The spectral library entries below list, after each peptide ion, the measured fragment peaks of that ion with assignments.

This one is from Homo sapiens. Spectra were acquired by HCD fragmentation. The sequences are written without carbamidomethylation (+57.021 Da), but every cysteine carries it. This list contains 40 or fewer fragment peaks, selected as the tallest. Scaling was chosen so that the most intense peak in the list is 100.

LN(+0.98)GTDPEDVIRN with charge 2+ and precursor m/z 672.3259
101.072 : 8%
102.055 : 13% [immonium E]
110.072 : 24%
120.081 : 25%
129.103 : 23%
130.086 : 9%
136.076 : 52%
137.117 : 10%
143.118 : 15%
147.113 : 16%
159.092 : 8%
169.134 : 10%
171.113 : 7%
175.119 : 22%
183.113 : 9%
185.127 : 11%
199.181 : 10%
201.124 : 10% [a2]
215.139 : 9%
217.137 : 14%
229.117 : 12% [b2]
256.093 : 12% [internal N(+0.98)GT-H2O]
274.103 : 7% [internal N(+0.98)GT]
289.163 : 14% [y2]
371.119 : 15%
389.131 : 24% [internal N(+0.98)GTD]
402.246 : 10% [y3]
421.723 : 15% [y7^2]
422.218 : 9%
501.313 : 14% [y4]
502.214 : 19% [b5]
616.346 : 11% [y5]
745.380 : 9% [y6]
765.415 : 14%
825.412 : 12% [y7-NH3]
842.437 : 100% [y7]
844.456 : 9%
957.474 : 16% [y8]
1115.530 : 9% [y10]
1230.550 : 11% [y11]
Probability: 0.99